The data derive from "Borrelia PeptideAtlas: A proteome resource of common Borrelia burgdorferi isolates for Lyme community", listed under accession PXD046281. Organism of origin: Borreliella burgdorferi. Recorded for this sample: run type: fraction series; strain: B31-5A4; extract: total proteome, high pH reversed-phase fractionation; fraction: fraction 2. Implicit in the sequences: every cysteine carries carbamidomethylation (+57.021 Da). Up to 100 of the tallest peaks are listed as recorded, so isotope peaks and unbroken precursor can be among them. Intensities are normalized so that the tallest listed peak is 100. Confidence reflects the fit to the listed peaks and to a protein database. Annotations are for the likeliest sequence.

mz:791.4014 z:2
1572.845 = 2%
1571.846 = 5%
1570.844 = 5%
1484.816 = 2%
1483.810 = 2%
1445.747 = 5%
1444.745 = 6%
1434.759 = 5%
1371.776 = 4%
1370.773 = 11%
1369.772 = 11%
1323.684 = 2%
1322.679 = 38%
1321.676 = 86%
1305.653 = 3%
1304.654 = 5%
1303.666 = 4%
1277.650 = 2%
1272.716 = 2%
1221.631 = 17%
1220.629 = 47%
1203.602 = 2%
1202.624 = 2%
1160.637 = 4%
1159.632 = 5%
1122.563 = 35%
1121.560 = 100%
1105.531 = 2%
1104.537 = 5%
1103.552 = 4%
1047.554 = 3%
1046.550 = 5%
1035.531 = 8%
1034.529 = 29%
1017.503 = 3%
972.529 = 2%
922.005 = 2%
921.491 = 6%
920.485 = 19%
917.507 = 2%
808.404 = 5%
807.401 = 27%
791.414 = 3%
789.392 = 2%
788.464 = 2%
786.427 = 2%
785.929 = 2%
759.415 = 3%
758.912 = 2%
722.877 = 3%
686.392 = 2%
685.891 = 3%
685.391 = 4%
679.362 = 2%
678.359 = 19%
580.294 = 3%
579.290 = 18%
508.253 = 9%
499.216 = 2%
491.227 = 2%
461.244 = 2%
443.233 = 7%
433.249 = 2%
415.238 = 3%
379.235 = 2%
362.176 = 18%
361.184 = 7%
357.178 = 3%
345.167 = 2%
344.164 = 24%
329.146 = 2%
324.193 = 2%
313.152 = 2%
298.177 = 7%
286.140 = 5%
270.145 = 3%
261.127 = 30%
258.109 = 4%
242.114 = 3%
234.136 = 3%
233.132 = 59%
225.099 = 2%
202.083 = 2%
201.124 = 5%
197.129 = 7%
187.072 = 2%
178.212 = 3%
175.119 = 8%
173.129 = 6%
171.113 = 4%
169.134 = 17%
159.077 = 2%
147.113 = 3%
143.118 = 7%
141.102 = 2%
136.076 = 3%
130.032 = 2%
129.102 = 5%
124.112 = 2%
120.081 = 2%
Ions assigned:
F immonium 120.08
int VA-CO 143.12
int GE-CO 159.08
int VA 171.11
int TV-CO 173.13
y1 175.12
int GE 187.07
b2-CH4SO 197.13
int TV 201.12
int SN 202.08
a2 233.13
a2 13C 234.14
b2 261.13
b3-CH4SO 298.18
b3-H2O 344.16
b3-H2O 13C 345.17
int NLE 357.18
y3 361.18
b3 362.18
a4 433.25
b4-H2O 443.23
b4 461.24
y4-NH3 491.23
y4 508.25
y5 579.29
y5 13C 580.29
y6 678.36
y6 13C 679.36
y7-H2O 789.39
parent++ 791.41
y7 807.40
y7 13C 808.40
y8 920.49
y8 13C 921.49
y9-NH3 1017.50
y9 1034.53
y9 13C 1035.53
y10-H2O 1103.55
y10-NH3 1104.54
y10-NH3 13C 1105.53
y10 1121.56
y10 13C 1122.56
y11-H2O 1202.62
b11-H2O 1203.60
y11 1220.63
y11 13C 1221.63
y12-H2O 1303.67
y12-NH3 1304.65
y12-NH3 13C 1305.65
y12 1321.68
y12 13C 1322.68
y12 13C2 1323.68
y13 1434.76
Peptide: M(+15.99)ITVSNLEVAFGER
Est. probability: 99%
Alternative assignments: none in contention
Modifications: oxidation on M1; Formula: C68H112N18O23S; Calculated monoisotopic mass: 1580.7868 Da; Precursor mass error: +0.9 ppm; Explained intensity: 81%; Bonds covered: 12 of 13; Neutral mass: 1580.788 Da; Order not shown by the fragments: G12-E13